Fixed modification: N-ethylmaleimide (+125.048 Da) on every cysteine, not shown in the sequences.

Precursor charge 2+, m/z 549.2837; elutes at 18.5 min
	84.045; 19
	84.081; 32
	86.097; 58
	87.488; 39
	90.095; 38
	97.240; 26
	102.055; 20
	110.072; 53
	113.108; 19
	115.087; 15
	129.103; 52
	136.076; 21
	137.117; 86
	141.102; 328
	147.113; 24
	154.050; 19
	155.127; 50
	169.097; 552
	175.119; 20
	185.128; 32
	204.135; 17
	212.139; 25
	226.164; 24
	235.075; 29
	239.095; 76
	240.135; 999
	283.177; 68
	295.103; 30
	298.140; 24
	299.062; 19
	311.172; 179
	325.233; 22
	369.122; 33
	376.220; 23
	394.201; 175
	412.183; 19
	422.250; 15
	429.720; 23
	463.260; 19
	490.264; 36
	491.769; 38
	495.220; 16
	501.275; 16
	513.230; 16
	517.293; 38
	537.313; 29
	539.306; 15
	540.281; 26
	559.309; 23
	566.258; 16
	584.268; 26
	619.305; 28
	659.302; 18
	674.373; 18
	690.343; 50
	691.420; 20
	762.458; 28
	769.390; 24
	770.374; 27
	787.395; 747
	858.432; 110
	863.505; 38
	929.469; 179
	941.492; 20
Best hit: (+26.02)-AAAAPAENTAGK
Estimated probability: 0.85
Other candidates: other 0.15
Modified residues: an acetaldehyde adduct on the N-terminus
Calculated monoisotopic mass: 1096.5513 Da
Error: +1.4 ppm
Matched intensity: 78%
Bonds covered: 9 of 11
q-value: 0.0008
Observed mass: 1096.553 Da
What each peak is:
84.045,immonium E-H2O
84.081,immonium K-NH3
102.055,immonium E
129.103,y1-H2O
141.102,a2
147.113,y1
169.097,b2
204.135,y2
212.139,a3
240.135,b3
283.177,a4
298.140,int. PAE
311.172,b4
376.220,y4
394.201,y8 2+
412.183,int. PAEN
429.720,y9 2+
490.264,y5
513.230,int. PAENT
540.281,precursor-H2O 2+
584.268,int. PAENTA
619.305,y6
690.343,y7
769.390,y8-H2O
770.374,y8-NH3
787.395,y8
858.432,y9
929.469,y10

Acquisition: This sample is of Drosophila melanogaster origin. The sample: strain: S2R+; material: cells; silac mix: Hakai knockdown (heavy) vs lacZ control knockdown (light), forward. The proteins had been digested by trypsin. Instrument used: Q Exactive Plus. Fragmentation used: HCD.